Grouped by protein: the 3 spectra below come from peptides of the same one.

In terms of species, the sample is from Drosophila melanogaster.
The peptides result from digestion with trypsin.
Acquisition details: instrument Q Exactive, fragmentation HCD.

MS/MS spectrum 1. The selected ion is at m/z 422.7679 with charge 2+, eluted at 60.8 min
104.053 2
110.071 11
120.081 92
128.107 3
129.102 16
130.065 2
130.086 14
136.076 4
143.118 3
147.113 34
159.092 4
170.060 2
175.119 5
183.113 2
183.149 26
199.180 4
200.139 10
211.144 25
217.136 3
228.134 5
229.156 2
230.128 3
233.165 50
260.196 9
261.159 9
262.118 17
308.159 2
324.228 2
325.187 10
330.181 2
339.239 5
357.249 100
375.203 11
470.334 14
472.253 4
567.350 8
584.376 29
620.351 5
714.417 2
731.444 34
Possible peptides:
* LFNLPIK	99%
Annotated peaks: 120.081 -> imm F, 129.102 -> y1-H2O+, 130.086 -> y1-NH3+, 147.113 -> y1+, 183.149 -> internal LP-CO, 200.139 -> internal NL-CO, 211.144 -> internal LP, 228.134 -> internal NL, 233.165 -> a2+, 260.196 -> y2+, 261.159 -> b2+, 262.118 -> internal FN, 324.228 -> internal LPI, 325.187 -> internal NLP, 339.239 -> y3-H2O+, 357.249 -> y3+, 375.203 -> b3+, 470.334 -> y4+, 472.253 -> internal FNLP, 567.350 -> y5-NH3+, 584.376 -> y5+, 714.417 -> y6-NH3+, 731.444 -> y6+

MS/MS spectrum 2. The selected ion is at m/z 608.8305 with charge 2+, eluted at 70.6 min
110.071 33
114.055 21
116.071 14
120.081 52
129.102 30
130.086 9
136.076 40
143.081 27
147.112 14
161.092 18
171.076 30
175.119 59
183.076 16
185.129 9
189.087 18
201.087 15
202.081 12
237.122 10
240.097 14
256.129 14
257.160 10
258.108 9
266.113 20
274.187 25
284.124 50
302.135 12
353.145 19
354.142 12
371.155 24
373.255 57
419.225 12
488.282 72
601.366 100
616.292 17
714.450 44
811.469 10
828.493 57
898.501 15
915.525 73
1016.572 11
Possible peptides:
* [Acetyl]-ASTSNLLDVVR	99%
Annotated peaks: 114.055 -> b1+, 161.092 -> internal ST-CO, 171.076 -> internal ST-H2O, 175.119 -> y1+, 183.076 -> b2-H2O+, 189.087 -> internal ST, 201.087 -> b2+, 202.081 -> internal SN, 257.160 -> y2-NH3+, 274.187 -> y2+, 284.124 -> b3-H2O+, 302.135 -> b3+, 371.155 -> b4-H2O+, 373.255 -> y3+, 488.282 -> y4+, 601.366 -> y5+, 616.292 -> b6+, 714.450 -> y6+, 811.469 -> y7-NH3+, 828.493 -> y7+, 898.501 -> y8-NH3+, 915.525 -> y8+, 1016.572 -> y9+

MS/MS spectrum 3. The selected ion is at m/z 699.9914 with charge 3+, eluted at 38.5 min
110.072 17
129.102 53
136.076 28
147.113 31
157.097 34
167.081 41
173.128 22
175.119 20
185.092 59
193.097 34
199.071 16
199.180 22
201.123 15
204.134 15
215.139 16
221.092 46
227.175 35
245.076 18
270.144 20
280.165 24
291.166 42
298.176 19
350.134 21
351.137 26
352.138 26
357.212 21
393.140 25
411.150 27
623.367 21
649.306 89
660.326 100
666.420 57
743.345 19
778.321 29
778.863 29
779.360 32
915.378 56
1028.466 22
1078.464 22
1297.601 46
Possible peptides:
* EDPSIASTPTAIHNEEDSGK	99%
Annotated peaks: 110.072 -> imm H, 129.102 -> y1-H2O+, 147.113 -> y1+, 204.134 -> y2+, 245.076 -> b2+, 270.144 -> internal PTA, 280.165 -> internal PSI-H2O, 291.166 -> y3+, 298.176 -> internal PSI, 411.150 -> b4-H2O+, 649.306 -> y12++, 743.345 -> y14++, 778.321 -> y7+, 778.863 -> y15++, 779.360 -> y15++ 13C, 915.378 -> y8+, 1028.466 -> y9+, 1297.601 -> y12+

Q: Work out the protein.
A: Transcription elongation factor B polypeptide 3 (EloA, Q9VCP0).

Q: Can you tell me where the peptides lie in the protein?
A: ASTSNLLDVVR (2-12), LFNLPIK (35-41), EDPSIASTPTAIHNEEDSGK (82-101).

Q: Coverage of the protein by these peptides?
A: Coverage: 38 of 643 residues, 6%.